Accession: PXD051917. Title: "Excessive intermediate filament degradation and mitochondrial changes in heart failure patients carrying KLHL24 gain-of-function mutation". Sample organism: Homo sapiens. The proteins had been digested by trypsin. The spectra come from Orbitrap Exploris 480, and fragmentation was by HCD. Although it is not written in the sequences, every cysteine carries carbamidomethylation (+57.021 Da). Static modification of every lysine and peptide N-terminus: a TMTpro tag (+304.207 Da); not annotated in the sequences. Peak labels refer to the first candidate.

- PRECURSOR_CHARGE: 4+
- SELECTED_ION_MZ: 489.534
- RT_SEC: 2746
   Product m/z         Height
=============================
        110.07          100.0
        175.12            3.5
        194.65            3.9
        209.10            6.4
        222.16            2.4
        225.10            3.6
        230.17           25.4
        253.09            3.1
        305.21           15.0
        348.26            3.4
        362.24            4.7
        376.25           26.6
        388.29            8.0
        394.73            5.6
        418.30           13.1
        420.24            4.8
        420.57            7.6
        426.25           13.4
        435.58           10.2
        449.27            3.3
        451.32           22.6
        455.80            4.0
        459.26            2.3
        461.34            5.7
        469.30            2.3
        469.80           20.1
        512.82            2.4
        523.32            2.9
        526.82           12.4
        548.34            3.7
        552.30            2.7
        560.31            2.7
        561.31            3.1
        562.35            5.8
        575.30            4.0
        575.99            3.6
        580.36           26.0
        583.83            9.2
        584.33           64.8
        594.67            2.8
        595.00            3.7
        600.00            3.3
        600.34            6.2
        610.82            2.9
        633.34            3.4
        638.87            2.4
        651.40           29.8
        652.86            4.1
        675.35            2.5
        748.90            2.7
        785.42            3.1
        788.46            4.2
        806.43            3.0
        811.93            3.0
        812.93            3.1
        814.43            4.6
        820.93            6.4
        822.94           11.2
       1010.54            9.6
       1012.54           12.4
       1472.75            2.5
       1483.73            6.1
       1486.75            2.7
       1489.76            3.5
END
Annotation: 110.07 -> immonium H, 209.10 -> HA internal, 225.10 -> DH-CO internal, 253.09 -> DH internal, 305.21 -> tag ion, 362.24 -> b1, 394.73 -> y4++, 435.58 -> b7+++, 449.27 -> b2, 451.32 -> y1, 459.26 -> b8+++, 469.80 -> b4++, 526.82 -> b5++, 562.35 -> y2-H2O, 580.36 -> y2, 584.33 -> b6++, 651.40 -> y3, 652.86 -> b7++, 788.46 -> y4
Candidate: GSGKNDHAEK
Est. probability: 99%
Modified residues: only the fixed ones
Calculated mass: 1954.1054 Da
Intensity explained: 57%
Bond coverage: 8 of 9
Protein: Ran-specific GTPase-activating protein (RANBP1, P43487)
Taxon: Homo sapiens
Precursor neutral mass: 1954.107 Da
Residues whose order the peaks leave open: G3-K4